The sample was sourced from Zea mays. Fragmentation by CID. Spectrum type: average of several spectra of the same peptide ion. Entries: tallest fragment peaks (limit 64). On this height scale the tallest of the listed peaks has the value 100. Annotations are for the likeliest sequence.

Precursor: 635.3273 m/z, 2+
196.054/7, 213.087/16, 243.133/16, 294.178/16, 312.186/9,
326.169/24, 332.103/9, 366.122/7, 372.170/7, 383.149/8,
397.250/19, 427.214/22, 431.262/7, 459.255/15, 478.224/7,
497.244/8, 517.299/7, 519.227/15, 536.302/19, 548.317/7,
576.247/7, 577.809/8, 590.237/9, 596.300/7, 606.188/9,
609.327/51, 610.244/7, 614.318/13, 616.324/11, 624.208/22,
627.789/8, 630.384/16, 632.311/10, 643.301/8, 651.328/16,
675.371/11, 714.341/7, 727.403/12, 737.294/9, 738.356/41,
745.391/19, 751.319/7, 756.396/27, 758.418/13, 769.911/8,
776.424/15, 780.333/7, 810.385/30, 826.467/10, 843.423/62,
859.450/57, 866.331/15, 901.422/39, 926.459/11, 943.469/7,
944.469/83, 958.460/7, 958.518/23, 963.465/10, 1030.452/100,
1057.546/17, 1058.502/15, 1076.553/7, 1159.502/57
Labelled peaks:
  397.250 y3 +LHK
  609.327 y5 +PD
  756.396 y6 +F
  843.423 y7 +S
  944.469 y8 +T
  1057.546 y9 +I
  577.809 y10²⁺ +P
  213.087 b2 +DP
  326.169 b3 +I
  427.214 b4 +T
  926.459 y8-H2O
  643.301 b6-H2O
  294.178 PIT-H2O internal
  312.186 PIT internal
Proposed peptides:
1) DPITSFPDLHK (confident)
Matched intensity: 32% | Bond coverage: 7 of 10 | Order not shown by the fragments: P7-D8, L9-K11